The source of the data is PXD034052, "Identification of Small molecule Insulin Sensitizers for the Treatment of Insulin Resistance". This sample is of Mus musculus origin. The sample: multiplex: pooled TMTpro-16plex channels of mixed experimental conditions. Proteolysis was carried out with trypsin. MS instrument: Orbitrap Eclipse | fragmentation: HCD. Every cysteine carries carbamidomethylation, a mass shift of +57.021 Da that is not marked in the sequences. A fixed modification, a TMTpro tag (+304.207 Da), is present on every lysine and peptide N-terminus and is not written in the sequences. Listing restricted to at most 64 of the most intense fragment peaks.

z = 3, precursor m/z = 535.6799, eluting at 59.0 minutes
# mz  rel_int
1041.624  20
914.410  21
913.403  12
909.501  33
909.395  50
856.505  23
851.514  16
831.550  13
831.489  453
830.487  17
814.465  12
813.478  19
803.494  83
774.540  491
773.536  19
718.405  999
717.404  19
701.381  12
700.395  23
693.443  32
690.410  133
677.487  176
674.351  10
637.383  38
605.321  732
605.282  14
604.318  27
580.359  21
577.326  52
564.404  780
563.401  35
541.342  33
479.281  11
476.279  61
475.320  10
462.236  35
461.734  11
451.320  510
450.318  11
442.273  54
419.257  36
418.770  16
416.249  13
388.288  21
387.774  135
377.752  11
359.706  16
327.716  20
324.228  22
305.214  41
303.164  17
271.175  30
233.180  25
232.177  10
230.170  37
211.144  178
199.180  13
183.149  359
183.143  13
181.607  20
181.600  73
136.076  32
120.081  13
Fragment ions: int(LP-CO) 183.149, int(LP) 211.144, intact tag 305.214, int(LLP) 324.228, y4²⁺ 387.774, b1 419.257, y1 451.320, b2 476.279, y2 564.404, a3 577.326, b3 605.321, y3 677.487, a4 690.410, b4-H2O 700.395, b4-NH3 701.381, b4 718.405, y4 774.540, a5 803.494, b5-H2O 813.478, b5-NH3 814.465, b5 831.489, b7 1041.624
Suggested sequence: NGELLPILK
Conf.: high
Elemental formula: C62[13C]14H131N13[15N]4O19
Monoisotopic mass: 1604.0158 Da
Mass error: +1.3 ppm
Protein: Glutaredoxin-3 (Glrx3, Q9CQM9)
Residues: 326-334
Taxon: Mus musculus
Precursor neutral mass: 1604.018 Da
Order taken from the database: none